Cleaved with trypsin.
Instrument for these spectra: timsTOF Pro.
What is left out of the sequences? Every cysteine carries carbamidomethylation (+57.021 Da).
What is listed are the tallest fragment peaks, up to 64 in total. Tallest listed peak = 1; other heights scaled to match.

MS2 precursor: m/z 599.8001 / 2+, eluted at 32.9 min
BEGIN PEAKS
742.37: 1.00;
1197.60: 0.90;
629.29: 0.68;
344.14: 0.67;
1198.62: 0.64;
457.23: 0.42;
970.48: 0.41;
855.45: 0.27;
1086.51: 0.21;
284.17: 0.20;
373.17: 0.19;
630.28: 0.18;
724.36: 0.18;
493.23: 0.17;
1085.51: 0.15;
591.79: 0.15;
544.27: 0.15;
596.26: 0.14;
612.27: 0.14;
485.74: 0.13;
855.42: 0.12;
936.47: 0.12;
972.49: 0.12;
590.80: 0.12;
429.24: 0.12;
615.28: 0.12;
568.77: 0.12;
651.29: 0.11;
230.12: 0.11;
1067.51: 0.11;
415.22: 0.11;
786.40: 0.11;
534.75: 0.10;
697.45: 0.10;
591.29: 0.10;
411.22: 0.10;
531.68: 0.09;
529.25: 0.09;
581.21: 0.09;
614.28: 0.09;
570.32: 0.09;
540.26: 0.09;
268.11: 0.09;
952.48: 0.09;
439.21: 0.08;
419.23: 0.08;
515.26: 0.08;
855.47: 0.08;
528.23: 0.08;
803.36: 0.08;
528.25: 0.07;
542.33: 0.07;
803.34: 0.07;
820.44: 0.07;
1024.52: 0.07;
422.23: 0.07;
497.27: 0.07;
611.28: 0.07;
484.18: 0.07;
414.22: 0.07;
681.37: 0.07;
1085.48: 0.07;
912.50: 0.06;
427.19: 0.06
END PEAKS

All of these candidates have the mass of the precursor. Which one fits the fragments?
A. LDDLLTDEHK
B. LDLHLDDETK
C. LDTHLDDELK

LDDLLTDEHK, option A. Matched ions (b and y): 12 for A, 3 for B and 3 for C.

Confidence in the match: almost certain, 99%
Ion assignments: 284.17: y2+ | 344.14: b3+ | 419.23: y7-H2O++ | 429.24: a4+ | 439.21: b4-H2O+ | 457.23: b4+ | 485.74: y8++ | 528.23: y4+ | 534.75: y9-NH3++ | 570.32: b5+ | 590.80: precursor-H2O++ | 591.29: precursor-NH3++ | 611.28: y5-H2O+ | 612.27: y5-NH3+ | 629.29: y5+ | 724.36: y6-H2O+ | 742.37: y6+ | 786.40: b7+ | 855.45: y7+ | 952.48: y8-H2O+ | 970.48: y8+ | 1067.51: y9-H2O+ | 1085.51: y9+